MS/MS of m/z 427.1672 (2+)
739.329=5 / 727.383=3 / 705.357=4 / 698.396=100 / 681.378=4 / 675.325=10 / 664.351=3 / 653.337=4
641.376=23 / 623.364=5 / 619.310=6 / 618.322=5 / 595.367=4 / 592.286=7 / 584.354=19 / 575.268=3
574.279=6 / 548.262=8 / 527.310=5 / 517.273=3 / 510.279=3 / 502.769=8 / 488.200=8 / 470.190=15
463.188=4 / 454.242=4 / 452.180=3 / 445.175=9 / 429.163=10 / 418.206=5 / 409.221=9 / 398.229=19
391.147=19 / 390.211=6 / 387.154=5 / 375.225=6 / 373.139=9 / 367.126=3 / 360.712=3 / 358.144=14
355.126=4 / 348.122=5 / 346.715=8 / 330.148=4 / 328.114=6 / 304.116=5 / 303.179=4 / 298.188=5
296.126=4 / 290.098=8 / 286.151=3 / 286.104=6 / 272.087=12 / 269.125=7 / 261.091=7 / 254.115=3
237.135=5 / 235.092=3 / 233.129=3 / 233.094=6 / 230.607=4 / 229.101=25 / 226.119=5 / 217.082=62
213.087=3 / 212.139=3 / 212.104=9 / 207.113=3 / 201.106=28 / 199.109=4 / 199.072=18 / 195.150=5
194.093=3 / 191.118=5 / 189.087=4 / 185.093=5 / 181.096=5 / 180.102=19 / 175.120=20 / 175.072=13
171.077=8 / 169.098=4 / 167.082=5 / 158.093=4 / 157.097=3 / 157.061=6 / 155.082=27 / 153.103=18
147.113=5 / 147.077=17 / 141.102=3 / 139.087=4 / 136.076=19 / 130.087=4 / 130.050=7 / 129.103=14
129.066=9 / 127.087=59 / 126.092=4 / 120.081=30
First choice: SSDTPMES
ID confidence: highly likely
Modifications: none
Molecular formula: C32H52N8O17S
Calculated mass: 852.3171 Da
Precursor mass error: +3.2 ppm
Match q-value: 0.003
Protein: Periodic tryptophan protein 1 homolog (PWP1, Q13610)
Protein positions: 494-501
Species: Homo sapiens
Precursor neutral mass: 852.320 Da
Stretches of unproven order: E7-S8
Peak labels: 147.077 [a2]; 157.061 [b2-H2O]; 175.072 [b2]; 217.082 [y2-H2O]; 235.092 [y2]; 272.087 [b3-H2O]; 290.098 [b3]; 348.122 [y3-H2O]; 373.139 [b4-H2O]; 391.147 [b4]; 445.175 [y4-H2O]; 463.188 [y4]; 470.190 [b5-H2O]; 488.200 [b5]

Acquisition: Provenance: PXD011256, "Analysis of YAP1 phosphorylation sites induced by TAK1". The sample was prepared from Homo sapiens. The sample: strain: HEK293T; material: cells; genotype: Flag-YAP with HA-TAK1 overexpression; extract: anti-Flag immunoprecipitate (YAP). The proteins were cleaved with trypsin. Note that the data were acquired on LTQ Orbitrap Elite with HCD fragmentation.